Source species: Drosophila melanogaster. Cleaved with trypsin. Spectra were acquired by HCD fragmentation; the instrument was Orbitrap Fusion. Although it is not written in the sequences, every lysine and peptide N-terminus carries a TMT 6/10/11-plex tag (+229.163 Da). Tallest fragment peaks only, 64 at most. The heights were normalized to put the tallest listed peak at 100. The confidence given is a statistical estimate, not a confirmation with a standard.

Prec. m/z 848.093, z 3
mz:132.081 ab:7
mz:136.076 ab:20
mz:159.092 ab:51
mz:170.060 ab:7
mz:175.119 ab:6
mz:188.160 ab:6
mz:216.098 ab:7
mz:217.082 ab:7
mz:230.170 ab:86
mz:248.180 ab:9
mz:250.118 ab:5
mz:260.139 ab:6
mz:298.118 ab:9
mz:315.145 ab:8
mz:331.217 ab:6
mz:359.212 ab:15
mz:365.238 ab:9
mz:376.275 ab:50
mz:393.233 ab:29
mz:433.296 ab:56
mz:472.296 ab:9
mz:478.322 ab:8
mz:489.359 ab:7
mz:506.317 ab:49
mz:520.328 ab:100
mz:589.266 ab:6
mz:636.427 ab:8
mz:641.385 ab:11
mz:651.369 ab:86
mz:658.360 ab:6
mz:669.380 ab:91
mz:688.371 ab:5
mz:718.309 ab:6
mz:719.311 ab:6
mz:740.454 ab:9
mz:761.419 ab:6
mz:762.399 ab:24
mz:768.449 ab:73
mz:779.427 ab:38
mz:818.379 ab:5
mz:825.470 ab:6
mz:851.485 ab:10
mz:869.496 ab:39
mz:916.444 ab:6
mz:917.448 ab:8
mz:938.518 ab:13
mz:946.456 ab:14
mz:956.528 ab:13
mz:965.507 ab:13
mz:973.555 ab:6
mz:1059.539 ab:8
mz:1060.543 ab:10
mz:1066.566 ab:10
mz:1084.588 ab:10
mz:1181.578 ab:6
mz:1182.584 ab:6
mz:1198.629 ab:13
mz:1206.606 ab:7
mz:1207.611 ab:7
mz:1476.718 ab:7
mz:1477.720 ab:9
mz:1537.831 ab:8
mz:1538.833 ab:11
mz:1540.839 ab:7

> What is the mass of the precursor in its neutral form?
The expression (m/z − 1.00728) × 3 evaluates to 2541.257 Da.

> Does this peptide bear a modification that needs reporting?
No, nothing to report.

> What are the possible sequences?
YLYVTSQNYDTWQMSGK - 99%

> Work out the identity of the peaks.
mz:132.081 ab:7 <?>
mz:136.076 ab:20 <Imm-Y>
mz:159.092 ab:51 <Imm-W>
mz:170.060 ab:7 <?>
mz:175.119 ab:6 <?>
mz:188.160 ab:6 <?>
mz:216.098 ab:7 <int(SQ)>
mz:217.082 ab:7 <int(DT)>
mz:230.170 ab:86 <cleaved tag>
mz:248.180 ab:9 <?>
mz:250.118 ab:5 <?>
mz:260.139 ab:6 <?>
mz:298.118 ab:9 <?>
mz:315.145 ab:8 <int(WQ)>
mz:331.217 ab:6 <?>
mz:359.212 ab:15 <?>
mz:365.238 ab:9 <a1>
mz:376.275 ab:50 <y1>
mz:393.233 ab:29 <b1>
mz:433.296 ab:56 <y2>
mz:472.296 ab:9 <?>
mz:478.322 ab:8 <a2>
mz:489.359 ab:7 <?>
mz:506.317 ab:49 <b2>
mz:520.328 ab:100 <y3>
mz:589.266 ab:6 <?>
mz:636.427 ab:8 <?>
mz:641.385 ab:11 <a3>
mz:651.369 ab:86 <y4>
mz:658.360 ab:6 <?>
mz:669.380 ab:91 <b3>
mz:688.371 ab:5 <?>
mz:718.309 ab:6 <?>
mz:719.311 ab:6 <?>
mz:740.454 ab:9 <a4>
mz:761.419 ab:6 <y5-H2O>
mz:762.399 ab:24 <y5-NH3>
mz:768.449 ab:73 <b4>
mz:779.427 ab:38 <y5>
mz:818.379 ab:5 <?>
mz:825.470 ab:6 <?>
mz:851.485 ab:10 <b5-H2O>
mz:869.496 ab:39 <b5>
mz:916.444 ab:6 <?>
mz:917.448 ab:8 <?>
mz:938.518 ab:13 <b6-H2O>
mz:946.456 ab:14 <?>
mz:956.528 ab:13 <b6>
mz:965.507 ab:13 <y6>
mz:973.555 ab:6 <?>
mz:1059.539 ab:8 <?>
mz:1060.543 ab:10 <?>
mz:1066.566 ab:10 <?>
mz:1084.588 ab:10 <b7>
mz:1181.578 ab:6 <y8>
mz:1182.584 ab:6 <y8 iso1>
mz:1198.629 ab:13 <b8>
mz:1206.606 ab:7 <?>
mz:1207.611 ab:7 <?>
mz:1476.718 ab:7 <b10>
mz:1477.720 ab:9 <b10 iso1>
mz:1537.831 ab:8 <?>
mz:1538.833 ab:11 <?>
mz:1540.839 ab:7 <?>

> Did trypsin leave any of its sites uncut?
There are none.

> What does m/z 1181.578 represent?
m/z 1181.578 is identified as y8, representing the last 8 residues (DTWQMSGK), charge 1+.